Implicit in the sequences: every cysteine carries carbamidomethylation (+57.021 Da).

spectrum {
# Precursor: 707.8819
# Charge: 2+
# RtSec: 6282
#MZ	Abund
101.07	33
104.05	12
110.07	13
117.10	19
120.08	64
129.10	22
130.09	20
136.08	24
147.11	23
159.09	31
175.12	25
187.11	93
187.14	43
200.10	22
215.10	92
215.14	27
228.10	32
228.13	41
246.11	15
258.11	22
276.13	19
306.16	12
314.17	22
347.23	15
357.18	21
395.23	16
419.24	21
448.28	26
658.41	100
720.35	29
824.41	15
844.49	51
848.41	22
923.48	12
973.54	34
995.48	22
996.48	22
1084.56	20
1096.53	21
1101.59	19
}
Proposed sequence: DVVQEWPLTTVK
P(correct): 0.99
Runners-up: n/a
PTMs: none
Theoretical neutral mass: 1413.7504 Da
Neutral mass: 1413.749 Da
What each peak is: 101.07 Imm-Q, 129.10 y1-H2O, 130.09 y1-NH3, 147.11 y1, 159.09 Imm-W, 187.11 a2, 187.14 int(LT-CO), 215.10 b2, 215.14 int(LT), 228.13 int(VQ), 258.11 int(QE), 314.17 b3, 347.23 y3, 357.18 int(VQE), 448.28 y4, 658.41 y6, 844.49 y7, 973.54 y8, 1084.56 y9-NH3, 1101.59 y9
Likely also present: SGTATFQWDIMR (2+, m/z 706.84): 175.12 y1, 246.11 b3, 306.16 y2, 419.24 y3, 720.35 y5, 848.41 y6, 995.48 y7, 1096.53 y8

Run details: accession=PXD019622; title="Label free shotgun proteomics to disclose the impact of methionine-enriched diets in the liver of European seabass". Species of origin: Dicentrarchus labrax. Sample conditions: material: liver; time: 85 days of feeding. Proteins were cut into peptides with trypsin. Mass spectrometer: Q Exactive.